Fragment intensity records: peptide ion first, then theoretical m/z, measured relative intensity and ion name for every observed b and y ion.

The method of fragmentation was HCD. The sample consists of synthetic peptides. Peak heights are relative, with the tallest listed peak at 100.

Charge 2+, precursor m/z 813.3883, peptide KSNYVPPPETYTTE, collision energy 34
mass:148.060, abundance:23, id:y1
mass:216.134, abundance:7, id:b2
mass:249.108, abundance:56, id:y2
mass:330.177, abundance:5, id:b3
mass:350.156, abundance:12, id:y3
mass:393.711, abundance:7, id:b7^2
mass:442.237, abundance:3, id:b8^2
mass:493.241, abundance:10, id:b4
mass:513.219, abundance:3, id:y4
mass:557.282, abundance:8, id:b10^2
mass:592.309, abundance:100, id:b5
mass:689.362, abundance:20, id:b6
mass:739.862, abundance:2, id:b13^2
mass:840.362, abundance:10, id:y7
mass:937.415, abundance:47, id:y8
mass:1012.510, abundance:9, id:b9
mass:1034.468, abundance:71, id:y9
mass:1113.557, abundance:12, id:b10
mass:1276.621, abundance:5, id:b11

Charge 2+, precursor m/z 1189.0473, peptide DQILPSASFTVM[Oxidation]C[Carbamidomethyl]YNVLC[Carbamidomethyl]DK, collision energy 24
mass:244.093, abundance:25, id:b2
mass:262.140, abundance:3, id:y2
mass:357.177, abundance:60, id:b3
mass:422.170, abundance:7, id:y3
mass:470.261, abundance:20, id:b4
mass:535.254, abundance:12, id:y4
mass:634.323, abundance:3, id:y5
mass:725.383, abundance:6, id:b7
mass:748.366, abundance:2, id:y6
mass:812.415, abundance:3, id:b8
mass:911.429, abundance:4, id:y7
mass:954.420, abundance:100, id:y16^2
mass:1010.962, abundance:30, id:y17^2
mass:1060.531, abundance:2, id:b10
mass:1071.460, abundance:5, id:y8
mass:1218.495, abundance:10, id:y9
mass:1317.564, abundance:5, id:y10
mass:1418.611, abundance:12, id:y11
mass:1565.680, abundance:7, id:y12
mass:1652.712, abundance:11, id:y13
mass:1723.749, abundance:4, id:y14
mass:1810.781, abundance:3, id:y15
mass:1842.840, abundance:2, id:b16
mass:1907.834, abundance:54, id:y16

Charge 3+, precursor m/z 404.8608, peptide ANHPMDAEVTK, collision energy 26
mass:147.113, abundance:52, id:y1
mass:174.118, abundance:4, id:y3^2
mass:186.087, abundance:3, id:b2
mass:248.160, abundance:100, id:y2
mass:274.158, abundance:7, id:y5^2
mass:323.146, abundance:45, id:b3
mass:333.637, abundance:17, id:b6^2
mass:347.229, abundance:75, id:y3
mass:369.155, abundance:7, id:b7^2
mass:420.199, abundance:8, id:b4
mass:445.718, abundance:30, id:y8^2
mass:476.271, abundance:62, id:y4
mass:514.247, abundance:14, id:y9^2
mass:547.309, abundance:55, id:y5
mass:551.240, abundance:13, id:b5
mass:571.269, abundance:38, id:y10^2
mass:662.336, abundance:51, id:y6
mass:666.266, abundance:45, id:b6
mass:737.304, abundance:27, id:b7
mass:793.376, abundance:11, id:y7
mass:866.346, abundance:11, id:b8
mass:890.429, abundance:78, id:y8

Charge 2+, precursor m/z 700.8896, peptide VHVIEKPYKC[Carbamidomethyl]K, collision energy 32
mass:147.113, abundance:3, id:y1
mass:237.135, abundance:100, id:b2
mass:307.143, abundance:18, id:y2
mass:336.203, abundance:51, id:b3
mass:435.238, abundance:6, id:y3
mass:449.287, abundance:5, id:b4
mass:547.821, abundance:1, id:b9^2
mass:578.330, abundance:9, id:b5
mass:582.826, abundance:7, id:y9^2
mass:598.302, abundance:2, id:y4
mass:627.837, abundance:4, id:b10^2
mass:651.355, abundance:29, id:y10^2
mass:695.354, abundance:31, id:y5
mass:706.425, abundance:4, id:b6
mass:823.449, abundance:13, id:y6
mass:952.492, abundance:12, id:y7
mass:1065.576, abundance:39, id:y8
mass:1094.636, abundance:3, id:b9
mass:1164.645, abundance:45, id:y9

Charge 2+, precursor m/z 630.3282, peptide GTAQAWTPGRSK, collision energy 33
mass:147.113, abundance:2, id:y1
mass:159.076, abundance:9, id:b2
mass:230.114, abundance:4, id:b3
mass:234.145, abundance:3, id:y2
mass:323.188, abundance:1, id:y6^2
mass:358.172, abundance:10, id:b4
mass:390.246, abundance:1, id:y3
mass:416.227, abundance:7, id:y7^2
mass:429.209, abundance:12, id:b5
mass:447.267, abundance:5, id:y4
mass:451.746, abundance:3, id:y8^2
mass:515.775, abundance:7, id:y9^2
mass:544.320, abundance:100, id:y5
mass:551.294, abundance:9, id:y10^2
mass:601.817, abundance:3, id:y11^2
mass:615.289, abundance:5, id:b6
mass:645.368, abundance:76, id:y6
mass:716.336, abundance:5, id:b7
mass:831.447, abundance:93, id:y7
mass:902.484, abundance:78, id:y8
mass:1026.512, abundance:2, id:b10
mass:1030.543, abundance:13, id:y9
mass:1101.580, abundance:5, id:y10

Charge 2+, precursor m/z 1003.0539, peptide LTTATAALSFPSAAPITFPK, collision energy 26
mass:147.113, abundance:2, id:y1
mass:244.166, abundance:15, id:y2
mass:387.224, abundance:1, id:b4
mass:391.234, abundance:4, id:y3
mass:488.271, abundance:2, id:b5
mass:492.282, abundance:4, id:y4
mass:559.309, abundance:6, id:b6
mass:630.346, abundance:14, id:b7
mass:702.419, abundance:21, id:y6
mass:743.430, abundance:12, id:b8
mass:773.456, abundance:8, id:y7
mass:830.462, abundance:6, id:b9
mass:844.493, abundance:4, id:y8
mass:931.525, abundance:2, id:y9
mass:977.530, abundance:5, id:b10
mass:1028.578, abundance:100, id:y10
mass:1175.646, abundance:33, id:y11
mass:1262.678, abundance:50, id:y12
mass:1375.762, abundance:20, id:y13
mass:1446.799, abundance:16, id:y14
mass:1517.836, abundance:6, id:y15
mass:1618.884, abundance:4, id:y16

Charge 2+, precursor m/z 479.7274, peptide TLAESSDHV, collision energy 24
mass:215.139, abundance:40, id:b2
mass:255.145, abundance:2, id:y2
mass:286.176, abundance:7, id:b3
mass:372.662, abundance:2, id:y7^2
mass:415.219, abundance:3, id:b4
mass:429.204, abundance:3, id:y8^2
mass:457.204, abundance:2, id:y4
mass:544.236, abundance:12, id:y5
mass:673.279, abundance:17, id:y6
mass:744.316, abundance:100, id:y7
mass:857.400, abundance:2, id:y8

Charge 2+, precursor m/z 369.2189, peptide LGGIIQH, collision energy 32
mass:156.077, abundance:100, id:y1
mass:171.113, abundance:18, id:b2
mass:228.134, abundance:38, id:b3
mass:284.135, abundance:15, id:y2
mass:341.218, abundance:13, id:b4
mass:397.219, abundance:18, id:y3
mass:567.325, abundance:4, id:y5
mass:624.346, abundance:23, id:y6

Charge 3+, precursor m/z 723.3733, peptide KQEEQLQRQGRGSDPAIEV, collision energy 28
mass:118.086, abundance:10, id:y1
mass:247.129, abundance:14, id:y2
mass:257.161, abundance:2, id:b2
mass:360.213, abundance:5, id:y3
mass:528.303, abundance:18, id:y5
mass:691.368, abundance:1, id:b11^2
mass:820.909, abundance:100, id:b14^2
mass:827.437, abundance:2, id:y15^2
mass:869.435, abundance:2, id:b15^2
mass:891.958, abundance:6, id:y16^2
mass:904.954, abundance:75, id:b16^2
mass:956.480, abundance:13, id:y17^2
mass:961.496, abundance:70, id:b17^2
mass:1020.509, abundance:15, id:y18^2
mass:1026.017, abundance:23, id:b18^2

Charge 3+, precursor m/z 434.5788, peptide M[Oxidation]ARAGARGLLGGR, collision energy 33
mass:175.119, abundance:26, id:y1
mass:201.627, abundance:6, id:y4^2
mass:219.080, abundance:3, id:b2
mass:232.140, abundance:4, id:y2
mass:289.162, abundance:59, id:y3
mass:364.730, abundance:4, id:y7^2
mass:365.693, abundance:12, id:b7^2
mass:400.248, abundance:6, id:y8^2
mass:402.246, abundance:79, id:y4
mass:428.759, abundance:39, id:y9^2
mass:450.745, abundance:5, id:b9^2
mass:464.278, abundance:100, id:y10^2
mass:507.287, abundance:7, id:b10^2
mass:515.330, abundance:12, id:y5
mass:535.798, abundance:12, id:b11^2
mass:542.328, abundance:8, id:y11^2
mass:564.309, abundance:16, id:b12^2
mass:572.352, abundance:56, id:y6

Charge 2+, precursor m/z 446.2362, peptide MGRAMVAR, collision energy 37
mass:175.119, abundance:100, id:y1
mass:189.069, abundance:9, id:b2
mass:246.156, abundance:11, id:y2
mass:345.170, abundance:20, id:b3
mass:345.224, abundance:11, id:y3
mass:352.205, abundance:3, id:y6^2
mass:380.716, abundance:3, id:y7^2
mass:416.207, abundance:9, id:b4
mass:476.265, abundance:26, id:y4
mass:547.248, abundance:21, id:b5
mass:547.302, abundance:42, id:y5
mass:646.316, abundance:36, id:b6
mass:717.353, abundance:13, id:b7

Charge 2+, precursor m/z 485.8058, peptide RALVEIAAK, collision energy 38
mass:147.113, abundance:30, id:y1
mass:218.150, abundance:24, id:y2
mass:285.174, abundance:2, id:b5^2
mass:289.187, abundance:9, id:y3
mass:341.230, abundance:4, id:b3
mass:402.271, abundance:2, id:y4
mass:440.298, abundance:13, id:b4
mass:569.341, abundance:100, id:b5
mass:682.425, abundance:39, id:b6
mass:753.462, abundance:32, id:b7
mass:824.499, abundance:9, id:b8